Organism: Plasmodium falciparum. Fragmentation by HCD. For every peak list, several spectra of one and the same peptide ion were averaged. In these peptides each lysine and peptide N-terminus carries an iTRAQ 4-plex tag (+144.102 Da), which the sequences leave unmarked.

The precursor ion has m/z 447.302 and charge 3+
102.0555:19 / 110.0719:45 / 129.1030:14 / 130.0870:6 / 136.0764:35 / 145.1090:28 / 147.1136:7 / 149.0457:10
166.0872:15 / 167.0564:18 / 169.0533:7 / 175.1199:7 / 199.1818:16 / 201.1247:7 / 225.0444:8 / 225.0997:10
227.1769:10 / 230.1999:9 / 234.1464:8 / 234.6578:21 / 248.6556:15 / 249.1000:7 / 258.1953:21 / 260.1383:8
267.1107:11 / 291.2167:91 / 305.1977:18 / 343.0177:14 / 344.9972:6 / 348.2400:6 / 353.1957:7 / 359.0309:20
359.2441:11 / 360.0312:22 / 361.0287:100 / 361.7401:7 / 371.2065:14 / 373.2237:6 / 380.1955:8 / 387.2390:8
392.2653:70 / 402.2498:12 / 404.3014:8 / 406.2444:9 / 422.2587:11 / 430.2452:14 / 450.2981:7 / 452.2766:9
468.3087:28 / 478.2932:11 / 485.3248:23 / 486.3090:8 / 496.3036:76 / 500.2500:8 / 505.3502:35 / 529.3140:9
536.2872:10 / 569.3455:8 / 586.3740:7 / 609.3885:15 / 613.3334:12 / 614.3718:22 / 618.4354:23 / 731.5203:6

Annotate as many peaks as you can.
291.2167,y1
496.3036,b3
392.2653,y2
110.0719,immonium H
505.3502,y3
145.1090,tag ion
468.3087,a3
618.4354,y4
258.1953,b1
305.1977,b4 2+
199.1818,int. IL-CO
248.6556,b3 2+
609.3885,b4
478.2932,b3-H2O
359.2441,b2
227.1769,int. IL
230.1999,a1
361.7401,b5 2+
731.5203,y5

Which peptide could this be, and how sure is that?
LTHILLLTK
Est. probability: 99%
Also possible: none

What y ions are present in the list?
y1, y2, y3, y4 and y5.